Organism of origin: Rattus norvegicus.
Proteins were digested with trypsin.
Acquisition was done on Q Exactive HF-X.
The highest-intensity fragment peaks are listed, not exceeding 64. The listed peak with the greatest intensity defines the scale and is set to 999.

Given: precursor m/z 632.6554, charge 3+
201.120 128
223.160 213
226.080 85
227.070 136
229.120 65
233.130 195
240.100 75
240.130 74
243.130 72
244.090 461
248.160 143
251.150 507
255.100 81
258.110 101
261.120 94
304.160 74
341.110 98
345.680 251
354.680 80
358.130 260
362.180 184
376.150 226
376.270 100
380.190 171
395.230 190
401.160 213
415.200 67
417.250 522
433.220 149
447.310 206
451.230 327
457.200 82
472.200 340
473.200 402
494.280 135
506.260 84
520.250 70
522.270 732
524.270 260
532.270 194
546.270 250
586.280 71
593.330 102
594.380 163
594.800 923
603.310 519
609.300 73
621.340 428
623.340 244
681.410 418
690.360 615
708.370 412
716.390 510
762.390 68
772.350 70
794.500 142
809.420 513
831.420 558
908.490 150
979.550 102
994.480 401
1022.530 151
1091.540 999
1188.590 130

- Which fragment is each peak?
  - 229.120: internal-DI
- 251.150: b_2+
- 304.160: y_2+
- 345.680: b_7-H2O++
- 362.180: b_3-H2O+
- 376.150: internal-PYD
- 380.190: b_3+
- 417.250: y_3+
- 433.220: b_4-H2O+
- 451.230: b_4+
- 473.200: internal-PPYD
- 506.260: y_14+++
- 522.270: b_5+
- 524.270: b_10-H2O++
- 532.270: y_4+
- 546.270: y_9++
- 586.280: y_5-NH3+
- 594.800: y_10++
- 603.310: y_5+
- 621.340: b_6+
- 690.360: b_7-H2O+
- 708.370: b_7+
- 716.390: y_6+
- 831.420: y_7+
- 994.480: y_8+
- 1091.540: y_9+
- 1188.590: y_10+

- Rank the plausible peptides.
  1) HLEAAVSPPYDIADLER (confidence 99%)